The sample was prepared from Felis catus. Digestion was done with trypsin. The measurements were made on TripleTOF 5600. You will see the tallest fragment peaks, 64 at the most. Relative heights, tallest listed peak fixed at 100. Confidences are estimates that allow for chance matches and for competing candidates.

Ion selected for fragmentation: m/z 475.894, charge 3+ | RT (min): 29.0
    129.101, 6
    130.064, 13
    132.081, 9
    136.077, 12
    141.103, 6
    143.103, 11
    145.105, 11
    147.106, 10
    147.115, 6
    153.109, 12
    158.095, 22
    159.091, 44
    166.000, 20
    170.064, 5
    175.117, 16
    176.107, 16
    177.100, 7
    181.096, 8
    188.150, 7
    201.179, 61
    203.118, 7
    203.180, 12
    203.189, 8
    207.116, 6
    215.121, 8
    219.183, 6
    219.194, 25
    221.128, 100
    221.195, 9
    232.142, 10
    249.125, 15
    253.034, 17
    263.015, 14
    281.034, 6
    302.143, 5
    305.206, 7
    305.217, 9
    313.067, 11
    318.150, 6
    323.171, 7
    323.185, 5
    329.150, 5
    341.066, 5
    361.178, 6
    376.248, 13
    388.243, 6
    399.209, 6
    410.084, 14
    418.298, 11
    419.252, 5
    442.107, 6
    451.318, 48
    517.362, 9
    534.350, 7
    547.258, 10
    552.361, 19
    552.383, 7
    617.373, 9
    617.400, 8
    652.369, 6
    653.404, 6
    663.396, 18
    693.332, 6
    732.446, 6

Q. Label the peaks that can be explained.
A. 175.117 = y1, 232.142 = y2, 361.178 = y3, 181.096 = y3++, 547.258 = y4, 376.248 = b1, 693.332 = b4, 158.095 = y1-NH3, 159.091 = W immonium

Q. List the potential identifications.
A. [iTRAQ8plex]-ASDDWWEGR
Certainty: 0.99

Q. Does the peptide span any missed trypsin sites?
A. No, none.

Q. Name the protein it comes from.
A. SLIT-ROBO Rho GTPase activating protein 2 (SRGAP2, A0ABI7ZH79), residues 761 to 769.

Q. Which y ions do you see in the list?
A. y1, y2, y3 and y4.